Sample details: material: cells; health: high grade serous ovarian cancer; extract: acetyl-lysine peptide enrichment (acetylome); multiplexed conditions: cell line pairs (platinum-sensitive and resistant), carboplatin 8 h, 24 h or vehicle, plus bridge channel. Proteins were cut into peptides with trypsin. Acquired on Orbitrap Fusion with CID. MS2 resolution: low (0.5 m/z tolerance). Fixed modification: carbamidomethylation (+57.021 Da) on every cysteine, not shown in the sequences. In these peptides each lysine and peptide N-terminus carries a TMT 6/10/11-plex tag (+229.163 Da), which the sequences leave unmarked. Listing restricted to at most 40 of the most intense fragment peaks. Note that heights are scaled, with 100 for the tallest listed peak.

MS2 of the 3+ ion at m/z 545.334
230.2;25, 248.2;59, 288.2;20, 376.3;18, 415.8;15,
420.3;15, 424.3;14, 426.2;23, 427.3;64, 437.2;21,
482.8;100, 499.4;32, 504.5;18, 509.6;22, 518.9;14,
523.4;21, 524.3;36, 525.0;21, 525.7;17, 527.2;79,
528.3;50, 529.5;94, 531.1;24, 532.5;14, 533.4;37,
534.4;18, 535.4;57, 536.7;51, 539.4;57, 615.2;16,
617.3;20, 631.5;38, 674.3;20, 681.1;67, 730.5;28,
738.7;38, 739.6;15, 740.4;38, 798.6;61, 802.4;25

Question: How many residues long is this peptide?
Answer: 12 residues.

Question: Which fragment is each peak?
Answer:
  617.3 y5
  674.3 y6 +G
  523.4 b2 +HR
  424.3 b5^2 +PLN
  509.6 b7^2 +LG
  631.5 b9^2 +PF
  681.1 b10^2 +V
  730.5 b11^2 +V
  539.4 precursor-H2O^3

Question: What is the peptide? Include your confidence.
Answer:
- HRPLNLGPFVVR 98%

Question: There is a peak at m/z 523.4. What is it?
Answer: The ion b2 accounts for m/z 523.4: the first 2 residues (HR), charge 1+.

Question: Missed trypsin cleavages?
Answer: None.

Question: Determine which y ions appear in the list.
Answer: y5 and y6.

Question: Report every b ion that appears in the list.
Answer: b2, b5, b7, b9, b10 and b11.